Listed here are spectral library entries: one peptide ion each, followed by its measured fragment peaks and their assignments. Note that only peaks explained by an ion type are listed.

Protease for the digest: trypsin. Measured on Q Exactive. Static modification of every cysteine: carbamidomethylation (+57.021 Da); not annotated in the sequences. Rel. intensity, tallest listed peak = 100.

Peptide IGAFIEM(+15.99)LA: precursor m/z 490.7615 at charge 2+
[102.055, 14] [imm E]
[120.081, 100] [imm F]
[171.113, 73] [b(2)]
[203.140, 26] [y(2)]
[242.150, 62] [b(3)]
[276.135, 54] [internal-GAF]
[286.177, 13] [y(3)-CH4SO]
[350.176, 10] [y(3)]
[361.224, 45] [a(4)]
[372.158, 21] [internal-IEM(+15.99)-H2O]
[389.217, 56] [b(4)]
[390.168, 11] [internal-IEM(+15.99)]
[502.297, 11] [b(5)]
Est. probability: 0.99

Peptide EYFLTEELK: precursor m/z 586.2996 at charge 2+
[120.081, 100] [imm F]
[129.102, 20] [y(1)-H2O]
[130.087, 10] [y(1)-NH3]
[136.076, 33] [imm Y]
[147.113, 19] [y(1)]
[197.129, 7] [internal-LT-H2O]
[203.103, 10] [internal-TE-CO]
[215.139, 7] [internal-LT]
[225.124, 7] [internal-EL-H2O]
[231.097, 12] [internal-TE]
[233.165, 9] [internal-FL-CO]
[241.083, 2] [internal-EE-H2O]
[243.134, 2] [internal-EL]
[259.092, 9] [internal-EE]
[260.197, 13] [y(2)]
[261.160, 3] [internal-FL]
[265.119, 45] [a(2)]
[275.103, 5] [b(2)-H2O]
[293.113, 7] [b(2)]
[360.141, 18] [internal-TEE]
[371.230, 8] [y(3)-H2O]
[372.177, 4] [internal-EEL]
[389.240, 3] [y(3)]
[500.273, 2] [y(4)-H2O]
[518.282, 9] [y(4)]
[619.330, 24] [y(5)]
[714.398, 2] [y(6)-H2O]
[732.412, 15] [y(6)]
Est. probability: 0.99

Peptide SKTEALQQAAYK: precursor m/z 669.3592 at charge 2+
[101.071, 4] [imm Q]
[129.103, 100] [y(1)-H2O]
[130.087, 6] [y(1)-NH3]
[136.076, 11] [imm Y]
[147.113, 11] [y(1)]
[198.124, 5] [b(2)-H2O]
[199.108, 4] [b(2)-NH3]
[216.135, 27] [b(2)]
[271.140, 3] [internal-QAA]
[284.126, 2] [internal-TEA-H2O]
[299.172, 2] [b(3)-H2O]
[302.136, 9] [internal-TEA]
[310.178, 11] [y(2)]
[313.187, 3] [internal-ALQ]
[317.184, 4] [b(3)]
[328.164, 2] [internal-QQA]
[370.209, 3] [internal-LQQ]
[381.218, 6] [y(3)]
[399.203, 2] [internal-QQAA]
[415.219, 2] [internal-TEAL]
[428.215, 1] [b(4)-H2O]
[441.246, 2] [internal-ALQQ]
[452.253, 9] [y(4)]
[563.286, 5] [y(5)-NH3]
[580.311, 5] [y(5)]
[691.346, 5] [y(6)-NH3]
[708.369, 6] [y(6)]
[821.451, 8] [y(7)]
[892.492, 13] [y(8)]
[1021.534, 9] [y(9)]
[1104.571, 3] [y(10)-H2O]
[1122.583, 18] [y(10)]
Est. probability: 0.99

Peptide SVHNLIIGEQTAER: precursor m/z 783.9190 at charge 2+
[102.055, 2] [imm E]
[110.072, 100] [imm H]
[158.092, 3] [y(1)-NH3]
[159.113, 9] [a(2)]
[169.097, 2] [b(2)-H2O]
[175.119, 23] [y(1)]
[187.107, 2] [b(2)]
[200.140, 5] [internal-NL-CO]
[201.086, 2] [internal-AE]
[224.114, 2] [internal-HN-CO]
[228.136, 2] [internal-NL]
[237.136, 2] [internal-VH]
[252.110, 40] [internal-HN]
[300.154, 2] [internal-IGE]
[306.158, 32] [b(3)-H2O]
[324.168, 35] [b(3)]
[365.193, 11] [internal-HNL]
[410.215, 4] [a(4)]
[438.211, 28] [b(4)]
[478.277, 7] [internal-HNLI]
[523.302, 4] [a(5)]
[534.271, 2] [b(5)-NH3]
[551.297, 23] [b(5)]
[604.308, 13] [y(5)]
[664.379, 6] [b(6)]
[790.369, 60] [y(7)]
[903.454, 82] [y(8)]
[1016.538, 61] [y(9)]
[1129.615, 39] [y(10)]
[1226.636, 5] [y(11)-NH3]
[1243.675, 71] [y(11)]
[1245.664, 4] [b(12)-H2O]
[1380.725, 9] [y(12)]
Est. probability: 0.99